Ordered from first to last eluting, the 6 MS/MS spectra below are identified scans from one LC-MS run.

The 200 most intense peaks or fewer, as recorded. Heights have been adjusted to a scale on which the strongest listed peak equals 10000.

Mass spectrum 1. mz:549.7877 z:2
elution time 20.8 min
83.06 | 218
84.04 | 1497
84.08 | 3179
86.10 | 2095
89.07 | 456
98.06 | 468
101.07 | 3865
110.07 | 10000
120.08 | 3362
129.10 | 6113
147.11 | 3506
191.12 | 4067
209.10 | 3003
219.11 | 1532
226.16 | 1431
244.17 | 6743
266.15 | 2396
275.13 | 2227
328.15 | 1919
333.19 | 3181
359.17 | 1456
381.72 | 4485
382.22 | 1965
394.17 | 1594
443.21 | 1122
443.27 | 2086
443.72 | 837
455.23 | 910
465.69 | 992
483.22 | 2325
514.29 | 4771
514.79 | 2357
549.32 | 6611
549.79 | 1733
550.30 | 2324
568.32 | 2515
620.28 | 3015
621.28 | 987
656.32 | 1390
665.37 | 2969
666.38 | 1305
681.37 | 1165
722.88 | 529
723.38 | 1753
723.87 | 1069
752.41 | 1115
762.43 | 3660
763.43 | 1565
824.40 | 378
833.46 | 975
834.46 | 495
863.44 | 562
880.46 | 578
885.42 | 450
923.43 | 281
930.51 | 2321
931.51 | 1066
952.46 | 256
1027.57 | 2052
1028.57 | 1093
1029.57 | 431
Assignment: AFQAHTPAQK (near certain)
Monoisotopic mass: 1097.5618 Da; Mass error: -0.9 ppm; Bond coverage: 6 of 9; Protein match: Bromodomain adjacent to zinc finger domain protein 2B (Baz2b, A2AUY4)
Fragment assignments:
147.11,y1
681.37,y6
752.41,y7
880.46,y8
219.11,b2
656.32,b6
824.40,b8
952.46,b9
129.10,y1-18
863.44,y8-17
191.12,a2
549.79,precursor^2+
84.04,Imm-Q-17
84.08,Imm-K-17
101.07,Imm-Q
110.07,Imm-H
120.08,Imm-F
Looks chimeric with: HAHHHPPAPPPAAGPR, 3+, precursor 549.62. Ions: b2 209.10, b4 483.22, y6 568.32, b5 620.28, y7 665.37, y8 762.43, b8 885.42, y10 930.51, y11 1027.57

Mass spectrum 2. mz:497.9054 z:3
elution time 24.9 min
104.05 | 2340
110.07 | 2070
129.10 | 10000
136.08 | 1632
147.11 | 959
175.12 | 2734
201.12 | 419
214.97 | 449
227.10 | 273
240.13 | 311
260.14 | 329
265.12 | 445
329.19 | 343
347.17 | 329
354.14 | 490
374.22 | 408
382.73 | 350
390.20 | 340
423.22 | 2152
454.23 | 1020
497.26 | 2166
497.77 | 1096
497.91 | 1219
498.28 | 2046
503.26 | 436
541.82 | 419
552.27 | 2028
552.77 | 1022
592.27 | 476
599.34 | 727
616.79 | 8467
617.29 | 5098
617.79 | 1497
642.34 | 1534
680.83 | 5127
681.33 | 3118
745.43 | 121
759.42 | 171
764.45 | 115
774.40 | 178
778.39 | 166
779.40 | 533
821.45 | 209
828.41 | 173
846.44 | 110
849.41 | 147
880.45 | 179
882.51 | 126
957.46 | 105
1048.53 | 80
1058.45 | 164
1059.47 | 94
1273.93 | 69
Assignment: MKEEEWREAQR (near certain)
Monoisotopic mass: 1490.6936 Da; Mass error: +0.5 ppm; Bond coverage: 7 of 10; Protein match: Paired amphipathic helix protein Sin3a (Sin3a, Q60520)
Fragment assignments:
175.12,y1
374.22,y3
503.26,y4
423.22,y6^2+
552.27,y8^2+
616.79,y9^2+
680.83,y10^2+
454.23,y10^3+
260.14,b2
642.34,y5-17
828.41,y6-17
957.46,y7-17
497.91,precursor^3+
104.05,Imm-M
552.77,y8^2+ isotope
617.29,y9^2+ isotope
617.79,y9^2+ 2nd isotope
681.33,y10^2+ isotope

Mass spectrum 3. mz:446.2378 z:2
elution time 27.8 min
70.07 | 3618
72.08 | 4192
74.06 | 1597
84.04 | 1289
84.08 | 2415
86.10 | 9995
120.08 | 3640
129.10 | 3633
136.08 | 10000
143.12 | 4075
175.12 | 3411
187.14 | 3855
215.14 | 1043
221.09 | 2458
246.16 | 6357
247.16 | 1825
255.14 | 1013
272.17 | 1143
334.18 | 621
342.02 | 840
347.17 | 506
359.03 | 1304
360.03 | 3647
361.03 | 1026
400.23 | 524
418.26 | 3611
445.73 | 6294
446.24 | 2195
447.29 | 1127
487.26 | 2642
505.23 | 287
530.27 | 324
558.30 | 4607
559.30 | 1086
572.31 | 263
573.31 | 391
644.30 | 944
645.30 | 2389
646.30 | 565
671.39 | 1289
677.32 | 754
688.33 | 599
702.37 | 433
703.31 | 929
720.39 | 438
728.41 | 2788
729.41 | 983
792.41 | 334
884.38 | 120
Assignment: YGLASQPR (near certain)
Monoisotopic mass: 890.4610 Da; Mass error: +0.0 ppm; Bond coverage: 7 of 7; Protein match: Elongator complex protein 3 (Elp3, Q9CZX0)
Fragment assignments:
175.12,y1
272.17,y2
400.23,y3
487.26,y4
558.30,y5
671.39,y6
728.41,y7
221.09,b2
334.18,b3
255.14,y2-17
446.24,precursor^2+
70.07,Imm-P
84.04,Imm-Q-17
86.10,Imm-L/I
136.08,Imm-Y
559.30,y5 isotope
729.41,y7 isotope

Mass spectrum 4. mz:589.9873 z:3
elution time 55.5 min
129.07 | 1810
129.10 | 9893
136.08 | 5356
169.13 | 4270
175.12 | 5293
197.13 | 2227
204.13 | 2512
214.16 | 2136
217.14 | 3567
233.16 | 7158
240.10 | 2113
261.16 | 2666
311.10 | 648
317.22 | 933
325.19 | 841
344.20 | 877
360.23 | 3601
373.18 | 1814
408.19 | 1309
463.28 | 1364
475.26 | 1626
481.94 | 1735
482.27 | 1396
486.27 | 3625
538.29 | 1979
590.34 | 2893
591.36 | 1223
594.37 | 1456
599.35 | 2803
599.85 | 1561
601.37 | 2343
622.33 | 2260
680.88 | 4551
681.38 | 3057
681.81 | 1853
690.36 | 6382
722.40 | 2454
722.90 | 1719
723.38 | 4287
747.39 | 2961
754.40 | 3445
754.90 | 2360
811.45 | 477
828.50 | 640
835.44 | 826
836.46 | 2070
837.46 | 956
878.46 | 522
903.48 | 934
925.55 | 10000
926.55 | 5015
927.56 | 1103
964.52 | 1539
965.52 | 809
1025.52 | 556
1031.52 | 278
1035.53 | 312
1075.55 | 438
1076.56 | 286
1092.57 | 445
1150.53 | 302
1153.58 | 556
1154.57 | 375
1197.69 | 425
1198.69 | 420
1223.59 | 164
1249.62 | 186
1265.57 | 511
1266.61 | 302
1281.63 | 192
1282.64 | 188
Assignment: FLM[Oxidation]YGSKPQVAEIIR (near certain)
Monoisotopic mass: 1766.9389 Da; Mass error: +0.6 ppm; Bond coverage: 7 of 14; Protein match: Pumilio homolog 3 (Pum3, Q8BKS9)
Fragment assignments:
175.12,y1
601.37,y5
828.50,y7
925.55,y8
463.28,y8^2+
1197.69,y11
599.35,y11^2+
680.88,y12^2+
754.40,y13^2+
261.16,b2
408.19,b3
722.40,y13-64^2+
344.20,b3-64
233.16,a2
325.19,internal-PQV
136.08,Imm-Y
599.85,y11^2+ isotope
681.38,y12^2+ isotope
722.90,y13-64^2+ isotope
754.90,y13^2+ isotope
926.55,y8 isotope
927.56,y8 2nd isotope
1198.69,y11 isotope
Looks chimeric with: QLFYKRPDFAQQQAMQQLTFDGKR, 5+, precursor 589.70. Ions: y3 360.23, y4 475.26, y5 622.33, y6 723.38, y7 836.46, y8 964.52, y9 1092.57

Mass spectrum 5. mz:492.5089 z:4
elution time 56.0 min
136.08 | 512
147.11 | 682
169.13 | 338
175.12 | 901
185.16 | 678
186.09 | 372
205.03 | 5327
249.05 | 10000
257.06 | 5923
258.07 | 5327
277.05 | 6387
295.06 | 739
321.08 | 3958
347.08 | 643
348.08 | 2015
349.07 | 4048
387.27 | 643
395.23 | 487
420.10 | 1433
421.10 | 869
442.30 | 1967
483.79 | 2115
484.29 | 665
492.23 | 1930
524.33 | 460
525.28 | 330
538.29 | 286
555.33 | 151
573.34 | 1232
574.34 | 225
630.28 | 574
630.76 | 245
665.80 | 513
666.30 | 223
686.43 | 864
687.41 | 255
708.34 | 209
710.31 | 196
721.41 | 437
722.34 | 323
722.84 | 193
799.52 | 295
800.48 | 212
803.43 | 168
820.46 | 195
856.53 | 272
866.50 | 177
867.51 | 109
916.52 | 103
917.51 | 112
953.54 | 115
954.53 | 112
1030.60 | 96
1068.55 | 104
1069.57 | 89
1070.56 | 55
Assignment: MEDRLDRLDDAIHVLR (very likely)
Monoisotopic mass: 1966.0054 Da; Mass error: +0.5 ppm; Bond coverage: 5 of 15; Protein match: Transcription factor 12 (Tcf12, Q61286)
Fragment assignments:
175.12,y1
387.27,y3
524.33,y4
630.28,b10^2+
665.80,b11^2+
722.34,b12^2+
666.30,b11^2+ isotope
722.84,b12^2+ isotope
Looks chimeric with: QGLLMPVVK, 2+, precursor 492.80. Ions: y1 147.11, b2 186.09, y4 442.30, y5 573.34, y6 686.43, y8 856.53

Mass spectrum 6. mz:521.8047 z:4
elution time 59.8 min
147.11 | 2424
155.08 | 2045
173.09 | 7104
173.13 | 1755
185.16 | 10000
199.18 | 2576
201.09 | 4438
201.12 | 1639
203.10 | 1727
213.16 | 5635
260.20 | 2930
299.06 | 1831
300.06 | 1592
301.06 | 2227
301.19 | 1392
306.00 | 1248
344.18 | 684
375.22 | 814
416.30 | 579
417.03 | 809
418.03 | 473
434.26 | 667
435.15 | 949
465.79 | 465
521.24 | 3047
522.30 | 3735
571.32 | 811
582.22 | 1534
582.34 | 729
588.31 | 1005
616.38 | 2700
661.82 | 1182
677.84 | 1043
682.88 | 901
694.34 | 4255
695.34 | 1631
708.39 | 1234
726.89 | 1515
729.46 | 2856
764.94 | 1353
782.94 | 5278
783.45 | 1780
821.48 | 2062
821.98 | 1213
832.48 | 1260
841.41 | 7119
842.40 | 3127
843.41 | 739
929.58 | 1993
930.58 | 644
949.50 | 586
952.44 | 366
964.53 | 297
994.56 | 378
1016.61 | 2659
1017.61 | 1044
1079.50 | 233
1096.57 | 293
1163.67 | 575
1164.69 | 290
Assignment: VLTELLEQERLKATEAIK (very likely)
Monoisotopic mass: 2083.1889 Da; Mass error: +0.4 ppm; Bond coverage: 6 of 17; Protein match: Treacle protein (Tcof1, O08784)
Fragment assignments:
147.11,y1
260.20,y2
708.39,y12^2+
764.94,y13^2+
821.48,y14^2+
213.16,b2
185.16,a2
301.19,internal-KAT
344.18,internal-LTE
821.98,y14^2+ isotope
Looks chimeric with: ISSNFSSIIAEKLR, 3+, precursor 522.29. Ions: b2 201.12, y3 416.30, y5 616.38, y6 729.46, y8 929.58, b9 949.50, y9 1016.61

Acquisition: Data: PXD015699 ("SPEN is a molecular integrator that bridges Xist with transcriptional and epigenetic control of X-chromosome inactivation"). This sample is of Mus musculus origin. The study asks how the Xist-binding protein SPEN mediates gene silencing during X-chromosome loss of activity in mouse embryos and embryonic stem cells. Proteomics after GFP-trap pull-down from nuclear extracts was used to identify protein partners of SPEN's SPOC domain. The sample: material: nuclear extract; extract: GFP-trap immunoprecipitate. For digestion, trypsin was used. Fragment spectra were generated by HCD and measured on Q Exactive HF-X.